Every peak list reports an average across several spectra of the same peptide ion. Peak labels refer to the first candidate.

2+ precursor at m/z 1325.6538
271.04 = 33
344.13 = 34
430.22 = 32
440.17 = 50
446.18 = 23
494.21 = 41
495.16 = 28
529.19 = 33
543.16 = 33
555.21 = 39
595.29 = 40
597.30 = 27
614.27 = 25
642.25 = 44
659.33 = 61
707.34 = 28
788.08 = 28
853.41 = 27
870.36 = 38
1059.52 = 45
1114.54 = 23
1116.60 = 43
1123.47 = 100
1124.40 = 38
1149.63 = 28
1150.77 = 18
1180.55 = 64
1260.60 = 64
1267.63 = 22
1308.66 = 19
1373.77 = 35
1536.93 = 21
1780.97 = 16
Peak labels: y4 (494.21), y10 (1123.47), y11 +G (1180.55), y12 +S (1267.63), y17 (1780.97), b3 +VNG (271.04), b6 +LQM(+15.99) (659.33), b8 +PN (870.36), b10 +PF (1114.54), b6-NH3 (642.25), b8-NH3 (853.41), b12-H2O (1308.66), y10 M+1 (1124.40)
Matches:
  VNGLQM(+15.99)PNPFVIGSGPPGTNYTVM(+15.99)K [0.90]
PTMs: oxidation on M6 and oxidation on M24
Cleavages seen: 8 of 24
Residues the ladder does not order: V1-G3, L4-M6, P7-N8, P9-F10, V11-G13, P16-Y21, T22-K25

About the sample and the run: Organism(s): Zea mays. Fragmentation method: HCD. MS2 resolution: low (0.5 m/z tolerance).